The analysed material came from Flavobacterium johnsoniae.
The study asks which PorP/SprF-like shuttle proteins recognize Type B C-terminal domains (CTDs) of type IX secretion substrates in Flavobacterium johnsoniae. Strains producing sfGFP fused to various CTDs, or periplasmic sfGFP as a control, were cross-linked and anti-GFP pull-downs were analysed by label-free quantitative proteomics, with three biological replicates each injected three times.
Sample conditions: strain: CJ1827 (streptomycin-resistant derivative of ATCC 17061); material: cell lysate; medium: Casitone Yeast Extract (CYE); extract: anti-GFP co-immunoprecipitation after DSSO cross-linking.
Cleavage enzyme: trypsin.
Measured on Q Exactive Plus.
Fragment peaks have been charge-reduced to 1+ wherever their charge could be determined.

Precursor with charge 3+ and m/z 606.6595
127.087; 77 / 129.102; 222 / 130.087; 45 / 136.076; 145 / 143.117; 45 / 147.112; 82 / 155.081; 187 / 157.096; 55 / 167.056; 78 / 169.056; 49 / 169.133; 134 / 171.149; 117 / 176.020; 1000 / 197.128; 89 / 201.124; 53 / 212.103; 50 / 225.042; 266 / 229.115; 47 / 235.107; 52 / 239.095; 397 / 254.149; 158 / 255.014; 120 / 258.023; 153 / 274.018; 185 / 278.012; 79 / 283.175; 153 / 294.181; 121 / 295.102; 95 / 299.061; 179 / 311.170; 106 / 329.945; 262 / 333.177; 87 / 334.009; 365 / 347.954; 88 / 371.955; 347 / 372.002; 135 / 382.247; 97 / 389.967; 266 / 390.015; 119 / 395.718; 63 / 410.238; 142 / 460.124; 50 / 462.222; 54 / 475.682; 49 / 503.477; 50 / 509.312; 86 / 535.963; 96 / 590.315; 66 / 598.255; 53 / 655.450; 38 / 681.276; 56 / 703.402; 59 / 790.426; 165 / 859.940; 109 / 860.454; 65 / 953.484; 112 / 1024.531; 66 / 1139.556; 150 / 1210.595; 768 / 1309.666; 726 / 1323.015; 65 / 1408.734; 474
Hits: {"VGGPVVVADAYSLKEE[+57.0215]K": "likely", "VGGPVVVADAYSLKE[+57.0215]EK": "long shot"}
Localization is not certain.
Peaks accounted for (first sequence): 129.102: a2 | 130.087: y1-17 | 136.076: Y immonium | 147.112: y1 | 157.096: b2 | 212.103: internal-GGP | 254.149: internal-GPV | 283.175: a4 | 311.170: b4 | 333.177: y2 | 382.247: a5 | 395.718: y6(2+) | 410.238: b5 | 462.222: y3 | 509.312: b6 | 590.315: y4 | 703.402: y5 | 790.426: y6 | 859.940: y16(2+) | 953.484: y7 | 1024.531: y8 | 1139.556: y9 | 1210.595: y10 | 1309.666: y11 | 1408.734: y12